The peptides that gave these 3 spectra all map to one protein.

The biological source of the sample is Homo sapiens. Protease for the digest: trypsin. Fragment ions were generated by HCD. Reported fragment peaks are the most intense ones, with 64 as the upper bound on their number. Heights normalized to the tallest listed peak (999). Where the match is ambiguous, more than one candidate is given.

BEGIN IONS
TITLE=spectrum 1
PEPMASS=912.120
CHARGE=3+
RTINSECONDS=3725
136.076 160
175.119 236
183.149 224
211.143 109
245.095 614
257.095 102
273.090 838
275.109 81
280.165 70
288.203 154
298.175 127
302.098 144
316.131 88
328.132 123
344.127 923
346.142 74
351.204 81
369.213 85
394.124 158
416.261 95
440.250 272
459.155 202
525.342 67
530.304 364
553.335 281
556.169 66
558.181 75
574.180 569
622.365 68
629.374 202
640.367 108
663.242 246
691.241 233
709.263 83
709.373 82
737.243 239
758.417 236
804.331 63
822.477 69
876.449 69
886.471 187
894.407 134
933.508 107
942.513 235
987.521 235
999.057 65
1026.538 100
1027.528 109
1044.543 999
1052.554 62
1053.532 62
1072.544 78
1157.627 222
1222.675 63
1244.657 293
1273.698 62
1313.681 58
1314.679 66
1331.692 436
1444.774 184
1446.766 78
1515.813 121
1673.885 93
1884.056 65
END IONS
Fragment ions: y1 at 175.119, y2 at 288.203, y3 at 416.261, y4 at 530.304, y5 at 629.374, y6 at 758.417, y7 at 886.471, y8 at 987.521, y9 at 1044.543, y10 at 1157.627, y11 at 1244.657, y12 at 1331.692, y13 at 1444.774, y14 at 1515.813, y16 at 1673.885, y18^2 at 942.513, y19^2 at 999.057, y9-18 at 1026.538, y12-18 at 1313.681, y18-18^2 at 933.508, int. IP-28 at 183.149, int. IP at 211.143, int. PIS-18 at 280.165, int. PIS at 298.175, int. ADD at 302.098, int. PISA at 369.213, int. DDY at 394.124, int. PISAA at 440.250, int. PISAAL at 553.335, immonium Y at 136.076, y12-18 iso1 at 1314.679
Possible peptides:
  C[Carbamidomethyl]LADDYIPISAALSSLGTQEVNQLR, probability 90%

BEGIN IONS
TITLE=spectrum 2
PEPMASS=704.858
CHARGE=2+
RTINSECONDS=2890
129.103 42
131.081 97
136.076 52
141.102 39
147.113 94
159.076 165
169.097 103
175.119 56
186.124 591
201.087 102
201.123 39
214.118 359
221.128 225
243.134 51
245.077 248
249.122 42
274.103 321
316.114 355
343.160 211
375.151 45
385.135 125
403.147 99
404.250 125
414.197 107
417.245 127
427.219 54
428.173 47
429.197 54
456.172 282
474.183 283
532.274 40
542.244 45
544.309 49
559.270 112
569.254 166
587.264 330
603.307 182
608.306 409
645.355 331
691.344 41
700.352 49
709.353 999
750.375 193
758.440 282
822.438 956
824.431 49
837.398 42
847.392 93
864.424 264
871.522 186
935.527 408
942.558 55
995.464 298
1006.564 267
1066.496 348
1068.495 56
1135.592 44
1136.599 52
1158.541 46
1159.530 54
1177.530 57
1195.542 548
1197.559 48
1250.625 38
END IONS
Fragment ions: y1 at 147.113, y4 at 404.250, y6 at 608.306, y7 at 709.353, y8 at 822.438, y9 at 935.527, y10 at 1006.564, y11 at 1135.592, y12 at 1250.625, b2 at 159.076, b3 at 274.103, b4 at 403.147, b5 at 474.183, b6 at 587.264, b7 at 700.352, y1-18 at 129.103, y6-64 at 544.309, y7-64 at 645.355, y7-18 at 691.344, y8-64 at 758.440, y9-64 at 871.522, y10-64 at 942.558, b4-18 at 385.135, b5-18 at 456.172, b6-18 at 569.254, a2 at 131.081, a4 at 375.151, a6 at 559.270, int. EA at 201.087, int. DE at 245.077, int. ADE at 316.114, int. DEAL at 429.197, y11 iso1 at 1136.599
Possible peptides:
  SADEALITGM[Oxidation]SGLK, probability 99%

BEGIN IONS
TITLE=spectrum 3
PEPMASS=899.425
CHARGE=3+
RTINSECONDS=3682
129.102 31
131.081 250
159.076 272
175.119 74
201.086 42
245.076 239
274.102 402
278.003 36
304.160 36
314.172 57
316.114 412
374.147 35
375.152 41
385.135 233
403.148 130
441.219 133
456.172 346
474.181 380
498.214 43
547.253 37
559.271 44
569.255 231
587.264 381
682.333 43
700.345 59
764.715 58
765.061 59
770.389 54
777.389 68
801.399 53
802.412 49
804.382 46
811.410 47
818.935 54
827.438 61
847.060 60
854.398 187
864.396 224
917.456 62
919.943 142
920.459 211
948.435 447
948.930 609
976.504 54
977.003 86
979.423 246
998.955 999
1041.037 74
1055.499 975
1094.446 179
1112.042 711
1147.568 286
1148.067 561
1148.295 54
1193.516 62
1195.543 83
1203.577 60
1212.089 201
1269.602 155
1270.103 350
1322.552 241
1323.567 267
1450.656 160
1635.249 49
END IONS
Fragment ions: y1 at 175.119, y2 at 304.160, y3 at 441.219, y6 at 864.396, y7 at 979.423, y8 at 1094.446, y9 at 1193.516, y10 at 1322.552, y11 at 1450.656, y14^2 at 854.398, y16^2 at 948.435, y17^2 at 998.955, y18^2 at 1055.499, y19^2 at 1112.042, y20^2 at 1147.568, y21^2 at 1212.089, y22^2 at 1269.602, b2 at 159.076, b3 at 274.102, b4 at 403.148, b5 at 474.181, b6 at 587.264, b7 at 700.345, b8 at 801.399, y21-17^2 at 1203.577, b4-18 at 385.135, b5-18 at 456.172, b6-18 at 569.255, b7-18 at 682.333, a2 at 131.081, a4 at 375.152, a6 at 559.271, int. EA at 201.086, int. DE at 245.076, int. EAL at 314.172, int. ADE at 316.114, y16^2 iso1 at 948.930, y20^2 iso1 at 1148.067, y22^2 iso1 at 1270.103
Possible peptides:
  SADEALITGMSGLKEVDDFFEHER, probability 99%

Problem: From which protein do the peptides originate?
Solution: Sorting nexin-32 (SNX32, Q86XE0).

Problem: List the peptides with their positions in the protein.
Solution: SADEALITGMSGLK (188-201), SADEALITGMSGLKEVDDFFEHER (188-211), CLADDYIPISAALSSLGTQEVNQLR (237-261).

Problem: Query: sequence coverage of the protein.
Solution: Covered: 49 of 403 residues = 12%.